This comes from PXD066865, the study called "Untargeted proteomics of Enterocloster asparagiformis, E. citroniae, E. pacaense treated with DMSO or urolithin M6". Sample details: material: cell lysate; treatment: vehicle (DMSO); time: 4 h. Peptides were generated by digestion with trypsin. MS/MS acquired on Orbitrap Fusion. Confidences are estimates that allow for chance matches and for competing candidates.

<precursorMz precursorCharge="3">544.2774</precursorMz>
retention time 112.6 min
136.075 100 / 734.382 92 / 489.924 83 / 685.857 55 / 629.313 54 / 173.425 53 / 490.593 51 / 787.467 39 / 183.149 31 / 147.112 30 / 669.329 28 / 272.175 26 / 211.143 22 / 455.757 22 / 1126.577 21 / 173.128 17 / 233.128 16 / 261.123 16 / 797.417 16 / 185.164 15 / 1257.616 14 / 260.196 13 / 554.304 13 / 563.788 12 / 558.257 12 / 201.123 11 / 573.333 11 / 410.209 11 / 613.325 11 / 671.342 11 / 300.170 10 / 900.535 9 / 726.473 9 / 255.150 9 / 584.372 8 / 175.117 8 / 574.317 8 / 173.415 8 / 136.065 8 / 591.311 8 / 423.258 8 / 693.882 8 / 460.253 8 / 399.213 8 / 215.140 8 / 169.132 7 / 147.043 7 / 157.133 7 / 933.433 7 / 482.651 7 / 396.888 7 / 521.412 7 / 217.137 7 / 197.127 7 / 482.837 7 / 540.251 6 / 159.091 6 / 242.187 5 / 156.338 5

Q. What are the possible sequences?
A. YPLMSEIKDMYLK, probability 0.99

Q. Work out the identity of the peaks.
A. 147.11 (y1), 260.20 (y2), 423.26 (y3), 554.30 (y4), 669.33 (y5), 797.42 (y6), 399.21 (y6 2+), 455.76 (y7 2+), 1126.58 (y9), 563.79 (y9 2+), 1257.62 (y10), 629.31 (y10 2+), 685.86 (y11 2+), 734.38 (y12 2+), 489.92 (y12 3+), 261.12 (b2), 242.19 (y2-H2O), 233.13 (a2), 183.15 (internal PL-CO), 211.14 (internal PL), 558.26 (internal PLMSE), 671.34 (internal PLMSEI), 136.08 (imm. Y)